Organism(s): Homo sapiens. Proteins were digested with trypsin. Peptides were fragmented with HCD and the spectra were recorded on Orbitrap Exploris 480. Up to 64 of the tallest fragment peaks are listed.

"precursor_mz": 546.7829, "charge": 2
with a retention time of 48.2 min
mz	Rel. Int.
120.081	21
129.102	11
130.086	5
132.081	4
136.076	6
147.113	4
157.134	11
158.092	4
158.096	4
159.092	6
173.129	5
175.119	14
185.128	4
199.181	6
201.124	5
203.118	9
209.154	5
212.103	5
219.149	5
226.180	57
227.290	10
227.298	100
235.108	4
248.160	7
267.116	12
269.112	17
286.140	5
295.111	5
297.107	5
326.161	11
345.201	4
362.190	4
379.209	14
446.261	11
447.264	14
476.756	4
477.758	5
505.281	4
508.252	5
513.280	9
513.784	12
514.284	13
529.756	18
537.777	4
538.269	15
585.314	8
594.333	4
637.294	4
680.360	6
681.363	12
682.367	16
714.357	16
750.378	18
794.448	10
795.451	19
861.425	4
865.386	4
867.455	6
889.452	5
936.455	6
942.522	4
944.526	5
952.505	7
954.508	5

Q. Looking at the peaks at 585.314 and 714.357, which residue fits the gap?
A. The gap equals 129.043 and corresponds to glutamate (E), which has a residue mass of 129.043.

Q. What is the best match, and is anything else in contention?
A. WRLEEFGR (0.99)

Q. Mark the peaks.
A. imm(F) = 120.081 | y1-NH3 = 158.092 | imm(W) = 159.092 | y1 = 175.119 | b2-NH3 = 326.161 | y3 = 379.209 | y4 = 508.252 | prec-H2O 2+ = 537.777 | prec-NH3 2+ = 538.269 | b4 = 585.314 | y5 = 637.294 | b5 = 714.357 | y6 = 750.378 | b6 = 861.425 | y7-NH3 = 889.452

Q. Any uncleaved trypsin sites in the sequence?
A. 1, located after R2.

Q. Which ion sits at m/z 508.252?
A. At m/z 508.252: y4, corresponding to the last 4 residues (EFGR), charge 1+.

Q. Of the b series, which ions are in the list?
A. b4, b5 and b6.